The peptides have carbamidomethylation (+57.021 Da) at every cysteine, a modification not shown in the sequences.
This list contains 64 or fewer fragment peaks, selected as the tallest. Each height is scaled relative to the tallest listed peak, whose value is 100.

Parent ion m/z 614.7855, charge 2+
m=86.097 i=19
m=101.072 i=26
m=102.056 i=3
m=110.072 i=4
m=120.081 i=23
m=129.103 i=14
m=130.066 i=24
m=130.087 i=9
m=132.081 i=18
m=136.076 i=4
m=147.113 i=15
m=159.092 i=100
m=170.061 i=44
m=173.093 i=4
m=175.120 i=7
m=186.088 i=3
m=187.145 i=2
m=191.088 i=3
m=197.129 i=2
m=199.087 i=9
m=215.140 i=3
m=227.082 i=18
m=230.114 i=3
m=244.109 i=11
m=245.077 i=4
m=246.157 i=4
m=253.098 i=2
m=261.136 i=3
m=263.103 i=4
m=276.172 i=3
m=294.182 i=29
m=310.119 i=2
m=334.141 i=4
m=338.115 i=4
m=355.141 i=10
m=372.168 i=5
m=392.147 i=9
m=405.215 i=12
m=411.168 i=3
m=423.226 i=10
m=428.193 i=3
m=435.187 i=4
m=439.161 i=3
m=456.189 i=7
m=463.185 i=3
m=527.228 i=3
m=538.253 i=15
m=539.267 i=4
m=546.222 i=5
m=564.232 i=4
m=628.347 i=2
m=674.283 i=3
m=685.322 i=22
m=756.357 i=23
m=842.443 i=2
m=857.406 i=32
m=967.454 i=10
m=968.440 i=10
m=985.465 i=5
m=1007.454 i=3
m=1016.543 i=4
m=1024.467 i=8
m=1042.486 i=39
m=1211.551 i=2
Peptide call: WGQTAFDEFK
Probability: 99%
Modifications: none | Calculated mass: 1227.5560 Da | Matched intensity: 68% | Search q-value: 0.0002 | Protein: Aconitate hydratase (acnA, A0ABY3YWV9) | Organism: Streptomyces rimosus | Precursor neutral mass: 1227.556 Da | Order taken from the database: none
Fragment annotation: 101.07 -> imm(Q), 102.06 -> imm(E), 120.08 -> imm(F), 129.10 -> y1-H2O+, 130.09 -> y1-NH3+, 147.11 -> y1+, 159.09 -> imm(W), 173.09 -> int. TA, 186.09 -> int. GQ, 230.11 -> int. QT, 244.11 -> b2+, 245.08 -> int. DE, 263.10 -> int. FD, 276.17 -> y2-H2O+, 294.18 -> y2+, 334.14 -> int. AFD, 355.14 -> b3-NH3+, 372.17 -> b3+, 392.15 -> int. FDE, 405.22 -> y3-H2O+, 423.23 -> y3+, 435.19 -> int. TAFD, 456.19 -> b4-NH3+, 463.19 -> int. AFDE, 527.23 -> b5-NH3+, 538.25 -> y4+, 685.32 -> y5+, 756.36 -> y6+, 857.41 -> y7+, 967.45 -> y8-H2O+, 968.44 -> y8-NH3+, 985.47 -> y8+, 1042.49 -> y9+

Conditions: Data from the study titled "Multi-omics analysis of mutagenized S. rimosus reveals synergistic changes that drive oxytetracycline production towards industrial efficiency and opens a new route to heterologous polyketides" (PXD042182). The origin of the sample is Streptomyces rimosus subsp. rimosus. Sample conditions: material: cells. Protease for the digest: trypsin. The instrument was Q Exactive HF. The software merged each recognised isotope cluster into one peak at charge 1.